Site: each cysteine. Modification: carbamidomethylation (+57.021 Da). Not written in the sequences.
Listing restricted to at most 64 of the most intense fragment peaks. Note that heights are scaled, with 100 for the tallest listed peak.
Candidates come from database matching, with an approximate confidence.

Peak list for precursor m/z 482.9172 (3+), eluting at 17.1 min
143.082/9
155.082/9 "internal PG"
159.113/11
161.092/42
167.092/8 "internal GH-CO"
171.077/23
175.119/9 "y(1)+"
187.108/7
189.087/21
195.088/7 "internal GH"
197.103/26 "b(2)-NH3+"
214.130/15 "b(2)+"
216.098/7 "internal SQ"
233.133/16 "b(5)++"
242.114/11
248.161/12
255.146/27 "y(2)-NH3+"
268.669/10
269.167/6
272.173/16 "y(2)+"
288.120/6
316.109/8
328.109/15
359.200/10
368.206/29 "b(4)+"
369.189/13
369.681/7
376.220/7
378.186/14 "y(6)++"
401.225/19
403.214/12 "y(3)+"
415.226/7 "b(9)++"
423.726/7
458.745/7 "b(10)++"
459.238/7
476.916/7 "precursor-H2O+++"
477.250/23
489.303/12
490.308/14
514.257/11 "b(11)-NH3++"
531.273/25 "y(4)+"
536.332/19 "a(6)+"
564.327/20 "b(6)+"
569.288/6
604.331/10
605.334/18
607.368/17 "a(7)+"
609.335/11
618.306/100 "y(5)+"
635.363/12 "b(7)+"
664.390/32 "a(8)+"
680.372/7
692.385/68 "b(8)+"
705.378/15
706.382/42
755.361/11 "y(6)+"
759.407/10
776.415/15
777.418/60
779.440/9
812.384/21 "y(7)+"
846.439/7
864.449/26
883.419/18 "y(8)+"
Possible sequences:
1. GRPGPVAGHSQMPR	99%
Elemental formula: C60H99N23O17S
Mass error: -0.8 ppm
Protein's organism: Mus musculus
Likely co-fragmented peptide: TSATDLQTK, charge 2, m/z 482.75; its peaks: b(2)+ 189.087, y(2)+ 248.161, y(3)+ 376.220, y(4)+ 489.303, y(5)+ 604.331, y(6)+ 705.378, y(7)+ 776.415

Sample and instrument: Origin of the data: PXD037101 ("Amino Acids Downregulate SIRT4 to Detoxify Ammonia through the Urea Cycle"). This sample is of Mus musculus origin. Recorded for this sample: material: liver; extract: carbamyl-lysine peptide immunoenrichment. The proteins had been digested by trypsin. Tandem mass spectra were obtained on Orbitrap Fusion Lumos by means of HCD fragmentation.